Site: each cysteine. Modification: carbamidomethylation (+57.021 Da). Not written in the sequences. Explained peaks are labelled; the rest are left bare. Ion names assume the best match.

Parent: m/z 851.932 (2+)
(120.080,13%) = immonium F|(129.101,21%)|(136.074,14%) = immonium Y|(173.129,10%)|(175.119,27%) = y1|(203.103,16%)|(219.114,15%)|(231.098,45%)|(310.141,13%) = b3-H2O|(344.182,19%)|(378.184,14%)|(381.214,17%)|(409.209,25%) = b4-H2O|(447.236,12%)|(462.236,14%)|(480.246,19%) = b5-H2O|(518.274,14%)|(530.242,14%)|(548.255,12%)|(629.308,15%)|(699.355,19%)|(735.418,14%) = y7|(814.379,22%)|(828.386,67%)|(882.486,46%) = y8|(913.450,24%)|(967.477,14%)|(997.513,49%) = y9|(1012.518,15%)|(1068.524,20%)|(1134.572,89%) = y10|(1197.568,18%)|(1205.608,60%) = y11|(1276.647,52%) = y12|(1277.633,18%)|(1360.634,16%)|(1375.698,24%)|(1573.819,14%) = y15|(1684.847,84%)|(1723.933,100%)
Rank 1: EPTVAAHDFGGYVALR
Conf.: confident, 99%
Lower-ranked matches: none close
PTMs: none | Elemental formula: C77H115N21O23 | Theoretical neutral mass: 1701.8475 Da | Intensity explained: 39% | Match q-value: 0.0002 | From protein: Fluoroacetate dehalogenase (SRIMR7_11820, A0ABY3YZV1) | Protein's organism: Streptomyces rimosus | Residues the ladder does not order: P2-V4, G10-L15

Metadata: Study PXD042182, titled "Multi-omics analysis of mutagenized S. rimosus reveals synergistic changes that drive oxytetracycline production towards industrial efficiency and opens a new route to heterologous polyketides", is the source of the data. The sample comes from Streptomyces rimosus subsp. rimosus. Experimental condition: material: cells. Digestion was done with trypsin. Note that the instrument was Q Exactive HF. Multiply charged fragments may be listed at their singly charged m/z, since the data were charge-deconvoluted.